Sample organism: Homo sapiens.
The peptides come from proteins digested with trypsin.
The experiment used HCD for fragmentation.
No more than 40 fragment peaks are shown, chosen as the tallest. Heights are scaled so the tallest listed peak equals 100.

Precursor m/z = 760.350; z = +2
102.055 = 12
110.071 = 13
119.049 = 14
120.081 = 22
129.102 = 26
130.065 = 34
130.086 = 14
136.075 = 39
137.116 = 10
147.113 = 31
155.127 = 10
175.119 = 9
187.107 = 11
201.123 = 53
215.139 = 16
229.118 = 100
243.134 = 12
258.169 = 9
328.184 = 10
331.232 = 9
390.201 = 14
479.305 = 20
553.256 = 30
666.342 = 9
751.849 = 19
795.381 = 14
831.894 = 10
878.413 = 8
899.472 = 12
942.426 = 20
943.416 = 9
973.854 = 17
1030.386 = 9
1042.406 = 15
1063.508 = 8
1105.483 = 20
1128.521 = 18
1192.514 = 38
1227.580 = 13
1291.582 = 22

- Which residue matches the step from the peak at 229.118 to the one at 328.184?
  The spacing of 99.066 matches valine (V), whose residue mass is 99.068.

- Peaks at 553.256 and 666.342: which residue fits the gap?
  Observed 113.086, residue mass 113.084, matched to leucine or isoleucine (L/I).

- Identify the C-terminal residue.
  Lysine, i.e. K.

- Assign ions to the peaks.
  147.113 (y1 +K), 390.201 (y3 +NE), 553.256 (y4 +Y), 666.342 (y5 +I), 795.381 (y6 +E), 942.426 (y7 +M[Oxidation]), 1105.483 (y8 +Y), 1192.514 (y9 +S), 1291.582 (y10 +V), 229.118 (b2 +VE), 328.184 (b3 +V), 129.102 (y1-18), 130.086 (y1-17), 1128.521 (y9-64), 1227.580 (y10-64), 201.123 (a2), 187.107 (int(VS)), 215.139 (int(EI-28)), 243.134 (int(EI)), 102.055 (E immonium), 136.075 (Y immonium)

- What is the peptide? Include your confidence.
  VEVSYM[Oxidation]EIYNEK [almost certain, 99%]